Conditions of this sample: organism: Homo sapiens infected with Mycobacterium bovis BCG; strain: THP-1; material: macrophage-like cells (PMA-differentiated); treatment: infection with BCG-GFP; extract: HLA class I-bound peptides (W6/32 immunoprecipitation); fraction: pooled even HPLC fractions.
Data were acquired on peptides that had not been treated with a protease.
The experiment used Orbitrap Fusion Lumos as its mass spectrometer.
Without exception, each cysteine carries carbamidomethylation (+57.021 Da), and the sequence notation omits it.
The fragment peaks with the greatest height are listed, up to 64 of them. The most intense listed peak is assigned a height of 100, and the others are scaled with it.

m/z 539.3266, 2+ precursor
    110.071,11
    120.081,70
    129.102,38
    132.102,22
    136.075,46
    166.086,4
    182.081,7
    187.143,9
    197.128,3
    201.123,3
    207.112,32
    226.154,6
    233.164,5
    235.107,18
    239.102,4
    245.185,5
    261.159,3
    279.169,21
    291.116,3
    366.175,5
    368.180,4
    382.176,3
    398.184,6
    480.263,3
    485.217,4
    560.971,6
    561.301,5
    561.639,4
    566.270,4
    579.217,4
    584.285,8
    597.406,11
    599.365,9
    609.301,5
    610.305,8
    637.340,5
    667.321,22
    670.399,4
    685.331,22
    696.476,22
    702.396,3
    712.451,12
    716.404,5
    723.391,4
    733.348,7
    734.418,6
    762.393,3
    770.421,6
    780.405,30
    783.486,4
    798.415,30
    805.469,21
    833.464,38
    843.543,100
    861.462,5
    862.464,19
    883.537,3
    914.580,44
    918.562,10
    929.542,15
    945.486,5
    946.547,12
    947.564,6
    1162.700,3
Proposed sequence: YAFVRPVIL
Estimated probability: 99%
Other contenders: none found
Modified residues: none; Calculated mass: 1076.6383 Da; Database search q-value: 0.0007; Measured neutral mass: 1076.639 Da; Order taken from the database: P6-V7
Peaks accounted for: 120.081 = imm(F), 132.102 = y1, 136.075 = imm(Y), 197.128 = internal-PV, 207.112 = a2, 235.107 = b2, 245.185 = y2, 382.176 = b3, 597.406 = y5, 637.340 = b5, 696.476 = y6, 805.469 = a7, 833.464 = b7, 843.543 = y7, 914.580 = y8, 946.547 = b8